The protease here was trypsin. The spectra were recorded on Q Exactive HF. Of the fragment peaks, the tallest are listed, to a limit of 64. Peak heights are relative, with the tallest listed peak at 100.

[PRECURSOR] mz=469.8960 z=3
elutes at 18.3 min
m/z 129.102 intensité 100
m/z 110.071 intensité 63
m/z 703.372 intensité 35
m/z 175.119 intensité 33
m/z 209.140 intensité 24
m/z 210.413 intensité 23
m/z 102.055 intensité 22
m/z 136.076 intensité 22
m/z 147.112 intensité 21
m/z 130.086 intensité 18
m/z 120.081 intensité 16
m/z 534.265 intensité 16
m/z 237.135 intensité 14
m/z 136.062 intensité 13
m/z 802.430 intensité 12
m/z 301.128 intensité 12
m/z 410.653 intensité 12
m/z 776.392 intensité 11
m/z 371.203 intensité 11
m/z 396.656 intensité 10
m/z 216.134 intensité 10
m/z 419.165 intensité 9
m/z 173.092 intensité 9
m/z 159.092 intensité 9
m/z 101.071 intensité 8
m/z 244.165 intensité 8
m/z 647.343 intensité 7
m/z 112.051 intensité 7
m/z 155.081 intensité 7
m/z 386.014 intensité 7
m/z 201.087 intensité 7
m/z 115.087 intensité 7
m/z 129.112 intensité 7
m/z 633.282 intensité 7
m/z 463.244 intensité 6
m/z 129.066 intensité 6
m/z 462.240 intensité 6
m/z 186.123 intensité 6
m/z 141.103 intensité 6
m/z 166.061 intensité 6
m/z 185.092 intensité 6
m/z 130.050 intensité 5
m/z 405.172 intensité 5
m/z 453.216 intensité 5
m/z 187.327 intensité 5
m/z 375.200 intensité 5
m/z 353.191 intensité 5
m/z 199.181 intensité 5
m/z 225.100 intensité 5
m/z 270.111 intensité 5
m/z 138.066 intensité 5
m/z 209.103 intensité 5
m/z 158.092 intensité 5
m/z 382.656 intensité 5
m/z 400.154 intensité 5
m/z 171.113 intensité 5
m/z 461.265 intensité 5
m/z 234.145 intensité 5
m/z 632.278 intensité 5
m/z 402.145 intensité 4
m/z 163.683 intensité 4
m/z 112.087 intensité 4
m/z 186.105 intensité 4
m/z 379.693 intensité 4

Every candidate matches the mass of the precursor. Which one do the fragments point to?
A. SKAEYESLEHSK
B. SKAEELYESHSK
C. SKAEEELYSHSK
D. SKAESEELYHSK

D, sequence SKAESEELYHSK.

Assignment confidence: firm, 99%
Marked peaks: {"imm. E": 102.055, "imm. H": 110.071, "y1-H2O": 129.102, "y1-NH3": 130.086, "imm. Y": 136.076, "y1": 147.112, "y3²⁺": 186.105, "b2": 216.134, "y2": 234.145, "y3-H2O": 353.191, "y3": 371.203, "y6-H2O²⁺": 379.693, "y7²⁺": 453.216, "y4": 534.265, "b6": 632.278, "y5": 647.343, "y6": 776.392}